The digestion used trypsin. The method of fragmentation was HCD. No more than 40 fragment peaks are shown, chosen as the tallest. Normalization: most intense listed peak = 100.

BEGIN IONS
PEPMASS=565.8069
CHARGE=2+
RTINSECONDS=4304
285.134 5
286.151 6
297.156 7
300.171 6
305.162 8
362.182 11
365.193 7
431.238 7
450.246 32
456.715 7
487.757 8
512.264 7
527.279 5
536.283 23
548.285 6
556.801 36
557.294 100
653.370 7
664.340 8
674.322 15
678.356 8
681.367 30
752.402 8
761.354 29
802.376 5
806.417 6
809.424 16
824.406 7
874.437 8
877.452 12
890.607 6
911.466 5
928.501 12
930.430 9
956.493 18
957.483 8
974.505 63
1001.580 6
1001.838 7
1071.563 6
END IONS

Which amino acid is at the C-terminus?
Arginine, R.

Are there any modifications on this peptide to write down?
No modifications to list.

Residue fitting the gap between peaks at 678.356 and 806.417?
Difference 128.061, in line with glutamine (Q) (residue mass 128.059).

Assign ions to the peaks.
450.246 → y4
678.356 → y6 +VE
806.417 → y7 +Q
877.452 → y8 +A
974.505 → y9 +P
487.757 → y9++
681.367 → b6
752.402 → b7 +A
809.424 → b8 +G
956.493 → b9 +F
305.162 → y2-NH3
362.182 → y3-NH3
957.483 → y9-NH3
664.340 → b6-NH3
653.370 → a6
928.501 → a9
556.801 → prec-H2O++
557.294 → prec-NH3++
297.156 → int. PAQ

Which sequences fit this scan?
{"RPAQVEAGFR": "confident, 99%"}

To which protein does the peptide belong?
Bacteriochlorophyll a protein (fmoA, Q46393), residues 250 to 259.